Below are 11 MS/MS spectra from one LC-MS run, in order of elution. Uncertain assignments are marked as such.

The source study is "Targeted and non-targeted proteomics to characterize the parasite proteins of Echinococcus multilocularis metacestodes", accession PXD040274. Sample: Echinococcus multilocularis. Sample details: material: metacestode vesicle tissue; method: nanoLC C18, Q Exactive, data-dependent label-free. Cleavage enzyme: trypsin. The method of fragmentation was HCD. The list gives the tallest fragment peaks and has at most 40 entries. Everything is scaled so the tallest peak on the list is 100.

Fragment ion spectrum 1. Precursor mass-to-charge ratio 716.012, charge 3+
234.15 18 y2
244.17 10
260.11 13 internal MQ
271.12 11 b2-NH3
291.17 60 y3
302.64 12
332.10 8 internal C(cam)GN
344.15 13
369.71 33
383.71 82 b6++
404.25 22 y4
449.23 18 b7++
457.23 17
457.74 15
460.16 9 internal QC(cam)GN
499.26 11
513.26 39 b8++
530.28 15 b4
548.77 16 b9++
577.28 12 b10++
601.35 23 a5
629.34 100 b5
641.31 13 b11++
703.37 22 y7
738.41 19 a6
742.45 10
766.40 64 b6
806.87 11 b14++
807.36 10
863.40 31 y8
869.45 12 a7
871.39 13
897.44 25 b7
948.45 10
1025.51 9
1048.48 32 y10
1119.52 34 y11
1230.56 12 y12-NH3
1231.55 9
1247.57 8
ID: MRELVHMQAGQC(cam)GNQIGSK isolated at M+2 (confidence 0.99)
Elemental formula: C86H146N30O28S3 | Calculated monoisotopic mass: 2143.0085 Da | Explained intensity: 80% | Cleavages seen: 13 of 18 | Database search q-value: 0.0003

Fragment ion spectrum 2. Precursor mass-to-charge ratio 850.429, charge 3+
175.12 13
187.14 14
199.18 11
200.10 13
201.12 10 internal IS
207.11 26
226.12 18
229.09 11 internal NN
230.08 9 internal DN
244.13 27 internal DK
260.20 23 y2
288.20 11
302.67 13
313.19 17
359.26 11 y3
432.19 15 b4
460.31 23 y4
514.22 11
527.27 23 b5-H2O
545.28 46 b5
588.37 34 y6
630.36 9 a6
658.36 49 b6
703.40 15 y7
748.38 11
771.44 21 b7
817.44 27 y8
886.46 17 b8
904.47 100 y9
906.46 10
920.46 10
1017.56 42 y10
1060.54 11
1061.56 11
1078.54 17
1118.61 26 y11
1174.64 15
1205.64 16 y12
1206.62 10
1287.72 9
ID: GMDKLILDNNNNSTISNDGATVLK isolated at M+2 (confidence 0.60); alternatively GMDKLILDNN(deam)NNSTISNDGATVLK isolated at M+1 (confidence 0.10); alternatively GMDKLILDNNN(deam)NSTISNDGATVLK isolated at M+1 (confidence 0.10); alternatively GMDKLILDN(deam)NNNSTISNDGATVLK isolated at M+1 (confidence 0.10)
Either deamidation, or the instrument picked a heavier isotope.

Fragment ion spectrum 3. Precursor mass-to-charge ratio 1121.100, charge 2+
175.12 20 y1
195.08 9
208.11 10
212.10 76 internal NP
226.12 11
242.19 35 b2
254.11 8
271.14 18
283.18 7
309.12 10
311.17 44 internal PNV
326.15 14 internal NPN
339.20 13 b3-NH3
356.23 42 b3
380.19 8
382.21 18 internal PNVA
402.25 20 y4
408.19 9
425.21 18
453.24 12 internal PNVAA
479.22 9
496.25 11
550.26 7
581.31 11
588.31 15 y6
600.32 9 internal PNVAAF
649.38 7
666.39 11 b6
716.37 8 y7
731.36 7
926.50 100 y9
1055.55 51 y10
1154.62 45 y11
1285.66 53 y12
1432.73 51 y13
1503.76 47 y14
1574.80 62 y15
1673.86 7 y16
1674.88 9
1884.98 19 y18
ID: LKNPNVAAFMVEPIQGEAGVR isolated at M+1 (confidence 0.99)
Elemental formula: C99H162N28O29S | Calculated monoisotopic mass: 2239.1783 Da | Explained intensity: 82% | Cleavages seen: 14 of 20 | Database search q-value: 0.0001

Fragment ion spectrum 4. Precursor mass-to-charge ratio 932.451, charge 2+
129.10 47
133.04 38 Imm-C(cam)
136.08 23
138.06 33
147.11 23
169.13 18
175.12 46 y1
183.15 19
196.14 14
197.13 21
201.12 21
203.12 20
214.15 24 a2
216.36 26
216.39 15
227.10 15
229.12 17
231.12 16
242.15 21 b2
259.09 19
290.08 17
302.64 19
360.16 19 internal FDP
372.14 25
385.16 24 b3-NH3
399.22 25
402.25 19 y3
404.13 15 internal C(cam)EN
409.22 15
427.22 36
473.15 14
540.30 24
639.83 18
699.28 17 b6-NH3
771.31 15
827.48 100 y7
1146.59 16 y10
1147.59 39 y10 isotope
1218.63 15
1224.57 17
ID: QLC(cam)ENAGFDPTNILNR isolated at M+2 (confidence 0.80)

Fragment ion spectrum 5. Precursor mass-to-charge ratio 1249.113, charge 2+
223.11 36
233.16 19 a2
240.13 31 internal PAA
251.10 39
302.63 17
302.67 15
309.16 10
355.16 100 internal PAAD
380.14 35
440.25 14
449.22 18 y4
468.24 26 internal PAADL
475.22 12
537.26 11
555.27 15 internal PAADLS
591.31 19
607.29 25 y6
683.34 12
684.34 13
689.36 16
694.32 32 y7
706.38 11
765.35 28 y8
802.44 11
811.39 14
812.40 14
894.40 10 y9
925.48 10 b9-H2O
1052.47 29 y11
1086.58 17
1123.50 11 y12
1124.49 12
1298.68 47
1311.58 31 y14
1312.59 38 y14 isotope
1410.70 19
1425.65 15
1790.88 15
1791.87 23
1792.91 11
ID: IFPAADLSQQISTAGTEASGTGNMK isolated at M+2 (confidence 0.90)
Elemental formula: C105H171N29O39S | Calculated monoisotopic mass: 2494.2010 Da | Explained intensity: 48% | Cleavages seen: 8 of 24 | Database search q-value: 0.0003

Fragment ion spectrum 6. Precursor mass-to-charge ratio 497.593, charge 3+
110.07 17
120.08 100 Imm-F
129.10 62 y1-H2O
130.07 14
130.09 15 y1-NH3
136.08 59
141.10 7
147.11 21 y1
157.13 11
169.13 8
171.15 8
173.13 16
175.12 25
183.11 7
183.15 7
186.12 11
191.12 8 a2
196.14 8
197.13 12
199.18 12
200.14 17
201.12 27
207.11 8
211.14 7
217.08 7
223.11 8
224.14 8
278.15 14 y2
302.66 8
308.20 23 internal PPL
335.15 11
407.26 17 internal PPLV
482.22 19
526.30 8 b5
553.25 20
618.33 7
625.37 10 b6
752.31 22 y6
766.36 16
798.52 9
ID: FAPPLVISEEEMK isolated at M+1 (confidence 0.90)
Elemental formula: C68H108N14O21S | Calculated monoisotopic mass: 1488.7534 Da | Explained intensity: 43% | Cleavages seen: 5 of 12 | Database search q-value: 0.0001

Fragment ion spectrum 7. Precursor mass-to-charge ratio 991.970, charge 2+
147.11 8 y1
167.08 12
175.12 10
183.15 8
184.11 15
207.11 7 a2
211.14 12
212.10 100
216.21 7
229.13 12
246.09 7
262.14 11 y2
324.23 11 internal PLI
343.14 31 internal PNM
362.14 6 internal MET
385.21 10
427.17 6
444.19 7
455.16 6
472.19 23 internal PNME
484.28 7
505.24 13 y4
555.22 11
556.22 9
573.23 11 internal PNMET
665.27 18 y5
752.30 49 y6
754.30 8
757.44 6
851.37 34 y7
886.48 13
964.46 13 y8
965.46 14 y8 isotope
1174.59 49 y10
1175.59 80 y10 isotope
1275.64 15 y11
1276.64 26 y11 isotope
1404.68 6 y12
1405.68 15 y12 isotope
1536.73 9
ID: FSPNMETPLIVSC(cam)GWDK isolated at M+2 (confidence 0.99)
Elemental formula: C88H133N21O27S2 | Calculated monoisotopic mass: 1979.9121 Da | Explained intensity: 62% | Cleavages seen: 10 of 16 | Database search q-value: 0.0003

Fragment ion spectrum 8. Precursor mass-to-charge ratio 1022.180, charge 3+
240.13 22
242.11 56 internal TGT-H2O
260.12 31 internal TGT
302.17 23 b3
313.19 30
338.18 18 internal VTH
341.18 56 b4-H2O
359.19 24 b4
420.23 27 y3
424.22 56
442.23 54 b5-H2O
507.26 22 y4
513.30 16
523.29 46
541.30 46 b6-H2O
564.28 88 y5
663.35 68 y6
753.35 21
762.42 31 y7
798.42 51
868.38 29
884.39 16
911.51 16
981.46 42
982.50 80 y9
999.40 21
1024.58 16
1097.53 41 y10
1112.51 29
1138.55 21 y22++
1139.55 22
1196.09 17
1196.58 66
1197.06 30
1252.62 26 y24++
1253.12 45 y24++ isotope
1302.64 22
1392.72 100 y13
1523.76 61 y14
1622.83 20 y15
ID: SLTGTVIDSGDGVTHVMPVVDGYVVGSC(cam)IK isolated at M+2 (confidence 0.99)
Elemental formula: C132H216N34O45S2 | Calculated monoisotopic mass: 3061.5100 Da | Explained intensity: 62% | Cleavages seen: 14 of 29 | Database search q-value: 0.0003

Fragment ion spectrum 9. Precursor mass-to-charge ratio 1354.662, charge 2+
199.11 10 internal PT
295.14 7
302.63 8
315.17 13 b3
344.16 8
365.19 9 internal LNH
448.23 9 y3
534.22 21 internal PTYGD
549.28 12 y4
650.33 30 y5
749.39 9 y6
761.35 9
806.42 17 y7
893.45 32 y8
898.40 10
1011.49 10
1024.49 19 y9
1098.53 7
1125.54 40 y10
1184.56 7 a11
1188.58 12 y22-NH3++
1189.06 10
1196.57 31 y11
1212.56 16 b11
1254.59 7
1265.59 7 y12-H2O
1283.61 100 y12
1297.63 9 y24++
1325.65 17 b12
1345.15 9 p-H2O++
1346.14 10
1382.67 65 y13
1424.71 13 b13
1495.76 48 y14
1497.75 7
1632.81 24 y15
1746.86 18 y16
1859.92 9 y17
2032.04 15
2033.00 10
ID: LSNPTYGDLNHLVSATMSGVTTC(cam)LR isolated at M+1 (confidence 0.99)
Elemental formula: C114H187N33O39S2 | Calculated monoisotopic mass: 2706.3105 Da | Explained intensity: 84% | Cleavages seen: 17 of 24 | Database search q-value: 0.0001

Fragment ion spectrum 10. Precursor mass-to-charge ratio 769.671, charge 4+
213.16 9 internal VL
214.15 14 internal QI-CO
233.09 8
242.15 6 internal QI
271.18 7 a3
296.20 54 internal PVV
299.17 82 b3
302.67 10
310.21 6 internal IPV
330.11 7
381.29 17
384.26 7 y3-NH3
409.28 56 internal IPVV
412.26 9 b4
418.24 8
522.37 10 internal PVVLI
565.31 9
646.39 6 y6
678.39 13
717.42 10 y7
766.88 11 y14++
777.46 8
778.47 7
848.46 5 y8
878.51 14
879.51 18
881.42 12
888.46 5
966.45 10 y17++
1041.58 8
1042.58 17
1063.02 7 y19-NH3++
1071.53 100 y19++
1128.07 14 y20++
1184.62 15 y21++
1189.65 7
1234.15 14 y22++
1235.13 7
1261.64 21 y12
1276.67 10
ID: VAQIPVVLIPIHFDRDPANMMAASSILR isolated at M+1 (confidence 0.90)
Elemental formula: C138H228N38O37S2 | Calculated monoisotopic mass: 3073.6569 Da | Explained intensity: 72% | Cleavages seen: 12 of 27 | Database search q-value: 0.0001

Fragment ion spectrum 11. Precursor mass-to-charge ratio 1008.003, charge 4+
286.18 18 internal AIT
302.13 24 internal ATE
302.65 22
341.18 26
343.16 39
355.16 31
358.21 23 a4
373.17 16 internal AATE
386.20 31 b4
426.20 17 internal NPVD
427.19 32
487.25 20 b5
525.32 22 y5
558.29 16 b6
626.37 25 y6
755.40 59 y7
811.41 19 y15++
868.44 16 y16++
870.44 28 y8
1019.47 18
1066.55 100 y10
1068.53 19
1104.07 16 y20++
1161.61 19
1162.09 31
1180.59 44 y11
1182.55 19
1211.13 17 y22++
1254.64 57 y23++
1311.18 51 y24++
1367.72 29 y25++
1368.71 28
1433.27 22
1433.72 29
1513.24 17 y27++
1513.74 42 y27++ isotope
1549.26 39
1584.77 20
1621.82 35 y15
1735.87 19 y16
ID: SNAITAATEAAC(cam)MILSVDETIKNPESKNPVDETPVGPR isolated at M+3 (confidence 0.90)
Elemental formula: C169H281N47O62S2 | Calculated monoisotopic mass: 4024.9722 Da | Explained intensity: 66% | Cleavages seen: 17 of 37 | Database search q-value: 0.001